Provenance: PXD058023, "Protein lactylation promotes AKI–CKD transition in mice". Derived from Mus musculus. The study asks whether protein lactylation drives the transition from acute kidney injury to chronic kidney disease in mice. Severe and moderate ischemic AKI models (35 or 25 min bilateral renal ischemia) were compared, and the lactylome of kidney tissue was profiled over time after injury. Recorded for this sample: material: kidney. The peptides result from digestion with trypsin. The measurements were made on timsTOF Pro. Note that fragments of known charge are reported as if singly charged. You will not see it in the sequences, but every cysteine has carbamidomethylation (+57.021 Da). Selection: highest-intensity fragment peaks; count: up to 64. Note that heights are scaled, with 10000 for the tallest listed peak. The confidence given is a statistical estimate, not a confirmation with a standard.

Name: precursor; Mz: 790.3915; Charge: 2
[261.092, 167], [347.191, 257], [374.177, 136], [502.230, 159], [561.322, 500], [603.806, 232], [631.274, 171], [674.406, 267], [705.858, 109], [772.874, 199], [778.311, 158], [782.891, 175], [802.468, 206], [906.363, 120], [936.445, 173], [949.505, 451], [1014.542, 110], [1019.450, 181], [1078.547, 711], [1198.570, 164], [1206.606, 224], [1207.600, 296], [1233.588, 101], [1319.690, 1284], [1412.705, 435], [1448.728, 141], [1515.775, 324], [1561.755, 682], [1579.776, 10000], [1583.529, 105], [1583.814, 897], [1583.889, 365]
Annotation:
347.19: y3
561.32: y4
674.41: y5
802.47: y6
949.51: y7
1078.55: y8
1206.61: y9
603.81: y9^2+
1319.69: y10
1448.73: y11
261.09: b2
374.18: b3
502.23: b4
631.27: b5
778.31: b6
906.36: b7
1019.45: b8
1233.59: b9
1014.54: y8-CH4SO
1579.78: p
1207.60: y9 isotope
Likeliest peptide: MELQEM[+15.9949]QLK[+86.0368]EAK - 0.90
Mods: oxidation on M6 and hydroxyisobutyrylation on K9
Molecular formula: C66H114N16O24S2
From protein: Tropomyosin beta chain (Tpm2, P58774)
Taxon: Mus musculus
Observed mass: 1578.768 Da